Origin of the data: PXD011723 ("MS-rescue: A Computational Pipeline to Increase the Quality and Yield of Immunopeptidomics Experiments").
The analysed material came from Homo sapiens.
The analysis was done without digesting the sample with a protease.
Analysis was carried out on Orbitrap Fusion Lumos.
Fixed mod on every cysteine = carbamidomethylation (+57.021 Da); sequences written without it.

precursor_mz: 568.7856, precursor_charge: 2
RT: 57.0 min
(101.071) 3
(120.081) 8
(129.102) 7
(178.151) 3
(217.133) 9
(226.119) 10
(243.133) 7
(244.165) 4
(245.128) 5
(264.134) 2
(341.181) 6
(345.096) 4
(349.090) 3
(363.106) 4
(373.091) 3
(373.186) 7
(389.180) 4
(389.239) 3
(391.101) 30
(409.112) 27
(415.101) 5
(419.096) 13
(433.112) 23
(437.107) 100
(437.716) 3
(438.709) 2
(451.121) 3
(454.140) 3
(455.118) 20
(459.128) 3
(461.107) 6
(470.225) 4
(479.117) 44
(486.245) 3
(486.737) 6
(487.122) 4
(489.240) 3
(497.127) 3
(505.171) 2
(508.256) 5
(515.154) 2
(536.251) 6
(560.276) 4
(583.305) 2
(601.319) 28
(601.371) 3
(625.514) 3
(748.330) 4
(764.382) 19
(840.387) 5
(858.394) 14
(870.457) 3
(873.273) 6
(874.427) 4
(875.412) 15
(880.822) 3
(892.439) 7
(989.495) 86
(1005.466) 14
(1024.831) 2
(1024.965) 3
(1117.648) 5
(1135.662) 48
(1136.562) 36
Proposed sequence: FPQYPDKEL
Estimated confidence: 0.99
PTMs: none
Chemical formula: C54H77N11O16
Mass error: +1.5 ppm
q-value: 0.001
Source protein: CCR4-NOT transcription complex subunit 1 (CNOT1, A5YKK6)
Protein positions: 902-910
Fragment annotation:
(101.071) 3 <Imm-Q>
(120.081) 8 <Imm-F>
(129.102) 7 <?>
(178.151) 3 <?>
(217.133) 9 <a2>
(226.119) 10 <?>
(243.133) 7 <y2-H2O>
(244.165) 4 <?>
(245.128) 5 <b2>
(264.134) 2 <?>
(341.181) 6 <internal-PDK>
(345.096) 4 <?>
(349.090) 3 <?>
(363.106) 4 <?>
(373.091) 3 <?>
(373.186) 7 <b3>
(389.180) 4 <internal-PQY>
(389.239) 3 <y3>
(391.101) 30 <?>
(409.112) 27 <?>
(415.101) 5 <?>
(419.096) 13 <?>
(433.112) 23 <?>
(437.107) 100 <?>
(437.716) 3 <y7-H2O^2>
(438.709) 2 <?>
(451.121) 3 <?>
(454.140) 3 <?>
(455.118) 20 <?>
(459.128) 3 <?>
(461.107) 6 <?>
(470.225) 4 <internal-PDKE>
(479.117) 44 <?>
(486.245) 3 <y8-H2O^2>
(486.737) 6 <y8-NH3^2>
(487.122) 4 <?>
(489.240) 3 <?>
(497.127) 3 <?>
(505.171) 2 <?>
(508.256) 5 <a4>
(515.154) 2 <?>
(536.251) 6 <b4>
(560.276) 4 <parent-NH3^2>
(583.305) 2 <y5-H2O>
(601.319) 28 <y5>
(601.371) 3 <?>
(625.514) 3 <?>
(748.330) 4 <b6>
(764.382) 19 <y6>
(840.387) 5 <?>
(858.394) 14 <?>
(870.457) 3 <?>
(873.273) 6 <?>
(874.427) 4 <y7-H2O>
(875.412) 15 <y7-NH3>
(880.822) 3 <?>
(892.439) 7 <y7>
(989.495) 86 <y8>
(1005.466) 14 <b8>
(1024.831) 2 <?>
(1024.965) 3 <?>
(1117.648) 5 <?>
(1135.662) 48 <?>
(1136.562) 36 <parent>